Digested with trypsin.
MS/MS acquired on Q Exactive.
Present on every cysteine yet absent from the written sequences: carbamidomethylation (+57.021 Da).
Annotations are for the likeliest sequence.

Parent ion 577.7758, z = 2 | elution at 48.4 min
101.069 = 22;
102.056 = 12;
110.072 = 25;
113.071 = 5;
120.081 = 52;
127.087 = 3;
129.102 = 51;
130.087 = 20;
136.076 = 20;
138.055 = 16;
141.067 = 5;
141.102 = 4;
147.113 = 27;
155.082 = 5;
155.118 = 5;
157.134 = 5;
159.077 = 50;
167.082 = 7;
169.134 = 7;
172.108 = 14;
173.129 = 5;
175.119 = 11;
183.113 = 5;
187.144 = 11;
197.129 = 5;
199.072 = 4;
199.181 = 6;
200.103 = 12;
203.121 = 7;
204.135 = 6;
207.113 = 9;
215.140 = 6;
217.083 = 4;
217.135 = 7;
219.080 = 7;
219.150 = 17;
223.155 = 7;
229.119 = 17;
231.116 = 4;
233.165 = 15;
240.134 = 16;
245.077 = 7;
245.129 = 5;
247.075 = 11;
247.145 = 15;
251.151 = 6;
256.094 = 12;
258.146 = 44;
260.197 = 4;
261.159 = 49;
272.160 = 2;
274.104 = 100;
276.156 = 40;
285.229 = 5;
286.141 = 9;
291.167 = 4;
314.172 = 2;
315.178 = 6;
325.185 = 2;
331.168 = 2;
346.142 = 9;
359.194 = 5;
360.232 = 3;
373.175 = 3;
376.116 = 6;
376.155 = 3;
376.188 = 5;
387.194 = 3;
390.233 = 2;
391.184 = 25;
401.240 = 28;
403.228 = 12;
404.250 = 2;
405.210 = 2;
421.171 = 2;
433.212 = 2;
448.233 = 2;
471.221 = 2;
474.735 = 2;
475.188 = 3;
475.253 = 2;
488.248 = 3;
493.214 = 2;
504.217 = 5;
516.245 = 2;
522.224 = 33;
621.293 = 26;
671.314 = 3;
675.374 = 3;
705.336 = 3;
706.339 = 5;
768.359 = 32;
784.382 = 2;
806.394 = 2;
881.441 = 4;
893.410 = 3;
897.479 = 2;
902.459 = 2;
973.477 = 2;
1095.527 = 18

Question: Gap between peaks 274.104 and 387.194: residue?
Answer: Difference 113.090, in line with leucine or isoleucine (L/I) (residue mass 113.084).

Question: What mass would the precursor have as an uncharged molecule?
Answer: It comes to 1153.537 Da, via (m/z − 1.00728) × 2.

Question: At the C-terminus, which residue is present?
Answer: Lysine, i.e. K.

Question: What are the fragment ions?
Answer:
147.113	y1 +K
276.156	y2 +E
391.184	y3 +D
522.224	y4 +M
621.293	y5 +V
768.359	y6 +F
881.441	y7 +L
159.077	b2 +TG
274.104	b3 +D
387.194	b4 +L
129.102	y1-H2O
130.087	y1-NH3
258.146	y2-H2O
373.175	y3-H2O
504.217	y4-H2O
141.067	b2-H2O
256.094	b3-H2O
516.245	b5-H2O
359.194	a4
203.121	VM-CO internal
217.083	DE-CO internal
219.080	MD-CO internal
219.150	FV-CO internal
229.119	DL internal
231.116	VM internal
233.165	LF-CO internal
245.077	DE internal
247.075	MD internal
247.145	FV internal
261.159	LF internal
286.141	GDL internal
346.142	VMD internal
360.232	LFV internal
376.116	MDE internal
376.188	DLF internal
433.212	GDLF internal
475.188	VMDE internal
475.253	DLFV internal
493.214	FVMD internal
102.056	imm(E)
120.081	imm(F)

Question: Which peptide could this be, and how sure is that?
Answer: TGDLFVMDEK [high]